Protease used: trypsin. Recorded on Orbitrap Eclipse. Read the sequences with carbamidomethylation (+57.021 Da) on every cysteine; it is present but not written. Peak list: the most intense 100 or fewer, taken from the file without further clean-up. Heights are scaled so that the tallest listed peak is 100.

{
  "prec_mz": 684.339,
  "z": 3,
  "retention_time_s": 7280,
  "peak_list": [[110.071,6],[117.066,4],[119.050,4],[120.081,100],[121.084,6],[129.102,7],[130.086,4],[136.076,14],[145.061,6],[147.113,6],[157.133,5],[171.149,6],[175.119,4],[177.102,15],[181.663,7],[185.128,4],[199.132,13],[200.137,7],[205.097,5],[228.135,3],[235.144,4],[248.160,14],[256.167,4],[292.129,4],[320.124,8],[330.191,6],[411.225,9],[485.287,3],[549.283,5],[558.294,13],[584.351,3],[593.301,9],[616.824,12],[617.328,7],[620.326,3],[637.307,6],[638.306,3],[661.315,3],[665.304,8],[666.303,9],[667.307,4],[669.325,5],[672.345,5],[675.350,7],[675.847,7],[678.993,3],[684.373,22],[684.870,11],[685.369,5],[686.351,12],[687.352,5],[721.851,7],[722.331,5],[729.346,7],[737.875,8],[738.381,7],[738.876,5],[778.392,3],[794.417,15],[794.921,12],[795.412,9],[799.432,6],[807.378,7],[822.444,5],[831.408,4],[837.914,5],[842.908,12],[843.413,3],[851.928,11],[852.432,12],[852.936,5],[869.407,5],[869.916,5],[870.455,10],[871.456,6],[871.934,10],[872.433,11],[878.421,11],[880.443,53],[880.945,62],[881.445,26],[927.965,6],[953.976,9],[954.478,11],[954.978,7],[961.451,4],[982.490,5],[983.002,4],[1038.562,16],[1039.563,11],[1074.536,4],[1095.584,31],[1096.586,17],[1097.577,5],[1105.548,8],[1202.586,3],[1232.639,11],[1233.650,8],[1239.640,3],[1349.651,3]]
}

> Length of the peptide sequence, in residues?
Peptide length = 19 residues.

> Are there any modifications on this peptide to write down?
None to report.

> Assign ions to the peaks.
y1 (147.113); y2 (248.160); y3 (411.225); y4 (558.294); y5 (686.351); y6 (799.432); y9 (1038.562); y10 (1095.584); y11 (1232.639); y11²⁺ (616.824); y13²⁺ (737.875); y14²⁺ (794.417); y15²⁺ (851.928); y16²⁺ (880.443); y17²⁺ (953.976); y18²⁺ (982.490); b2 (145.061); b3 (292.129); y1-H2O (129.102); y1-NH3 (130.086); y5-NH3 (669.325); y12-NH3²⁺ (672.345); y16-NH3²⁺ (871.934); a2 (117.066); int(AI-CO) (157.133); int(GF-CO) (177.102); int(AI) (185.128); int(GF) (205.097); int(LN) (228.135); int(AAI) (256.167); int(FGD) (320.124); imm H (110.071); imm F (120.081); imm Y (136.076); imm F isotope (121.084); y11²⁺ isotope (617.328); y5 isotope (687.352); y13²⁺ isotope (738.381); y13²⁺ 2nd isotope (738.876); y14²⁺ isotope (794.921); y15²⁺ isotope (852.432); y15²⁺ 2nd isotope (852.936); y16-NH3²⁺ isotope (872.433); y16²⁺ isotope (880.945); y16²⁺ 2nd isotope (881.445); y17²⁺ isotope (954.478); y17²⁺ 2nd isotope (954.978); y9 isotope (1039.563); y10 isotope (1096.586); y11 isotope (1233.650)

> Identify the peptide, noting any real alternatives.
SGFGDLNQHGPAAIQFYTK (99%)

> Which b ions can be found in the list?
b2 and b3.